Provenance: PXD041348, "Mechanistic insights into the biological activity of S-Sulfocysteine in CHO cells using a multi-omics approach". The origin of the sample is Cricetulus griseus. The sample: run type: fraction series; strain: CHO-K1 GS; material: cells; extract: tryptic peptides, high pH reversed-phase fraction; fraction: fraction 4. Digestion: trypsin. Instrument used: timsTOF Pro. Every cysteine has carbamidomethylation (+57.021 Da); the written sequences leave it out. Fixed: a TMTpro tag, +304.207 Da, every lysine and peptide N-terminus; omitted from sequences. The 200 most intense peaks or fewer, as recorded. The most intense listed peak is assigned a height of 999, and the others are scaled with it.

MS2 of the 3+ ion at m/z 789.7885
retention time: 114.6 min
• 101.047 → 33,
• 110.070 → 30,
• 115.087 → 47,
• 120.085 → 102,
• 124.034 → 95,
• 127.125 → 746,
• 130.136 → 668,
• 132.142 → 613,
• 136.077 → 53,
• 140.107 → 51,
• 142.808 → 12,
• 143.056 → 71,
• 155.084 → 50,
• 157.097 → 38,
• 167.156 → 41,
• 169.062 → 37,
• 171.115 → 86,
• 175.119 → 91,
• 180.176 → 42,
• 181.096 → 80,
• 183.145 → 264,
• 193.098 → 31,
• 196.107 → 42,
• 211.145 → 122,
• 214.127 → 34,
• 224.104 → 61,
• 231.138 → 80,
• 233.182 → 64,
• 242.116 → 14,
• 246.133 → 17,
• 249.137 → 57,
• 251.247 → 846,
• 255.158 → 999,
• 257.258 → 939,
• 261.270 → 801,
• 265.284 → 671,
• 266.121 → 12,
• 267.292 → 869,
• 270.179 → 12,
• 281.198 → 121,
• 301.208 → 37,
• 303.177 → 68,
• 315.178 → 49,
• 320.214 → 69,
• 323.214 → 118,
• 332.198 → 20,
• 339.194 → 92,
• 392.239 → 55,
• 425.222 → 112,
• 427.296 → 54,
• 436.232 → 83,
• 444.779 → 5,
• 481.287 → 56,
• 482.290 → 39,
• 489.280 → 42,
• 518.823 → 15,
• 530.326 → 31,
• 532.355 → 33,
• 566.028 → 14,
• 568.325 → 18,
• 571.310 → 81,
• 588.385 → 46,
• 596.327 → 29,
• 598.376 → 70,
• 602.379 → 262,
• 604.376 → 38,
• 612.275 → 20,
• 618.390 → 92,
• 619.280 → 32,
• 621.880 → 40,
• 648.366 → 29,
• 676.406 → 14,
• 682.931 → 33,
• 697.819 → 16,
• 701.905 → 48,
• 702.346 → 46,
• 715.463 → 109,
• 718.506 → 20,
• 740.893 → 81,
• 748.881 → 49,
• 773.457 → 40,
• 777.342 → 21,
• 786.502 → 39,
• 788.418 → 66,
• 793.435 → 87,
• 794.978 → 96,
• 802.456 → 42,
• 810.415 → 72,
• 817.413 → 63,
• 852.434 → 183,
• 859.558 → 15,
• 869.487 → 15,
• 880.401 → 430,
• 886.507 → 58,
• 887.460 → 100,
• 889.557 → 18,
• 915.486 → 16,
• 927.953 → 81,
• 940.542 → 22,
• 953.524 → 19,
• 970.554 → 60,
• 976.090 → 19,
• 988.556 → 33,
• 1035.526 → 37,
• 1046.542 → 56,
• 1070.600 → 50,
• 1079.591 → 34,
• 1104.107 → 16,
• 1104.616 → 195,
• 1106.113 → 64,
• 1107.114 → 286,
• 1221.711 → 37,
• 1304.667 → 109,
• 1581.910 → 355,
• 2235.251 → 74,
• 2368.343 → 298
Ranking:
1. SPLIATPTFVADKDGAR (confidence 90%)
Mods: only the fixed ones
Chemical formula: C94[13C]14H177N23[15N]4O31
Share of listed intensity explained: 19%
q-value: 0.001
Taxon: Cricetulus griseus
Observed mass: 2366.344 Da
Residues the ladder does not order: P2-L3, P7-F9, V10-D14, G15-A16
Fragment annotation: 127.13: reporter | 130.14: reporter | 132.14: reporter | 602.38: b3 | 715.46: b4 | 175.12: y1 | 740.89: y11++ | 303.18: y3 | 392.24: b1 | 786.50: b5 | 988.56: y16++ | 568.33: y8++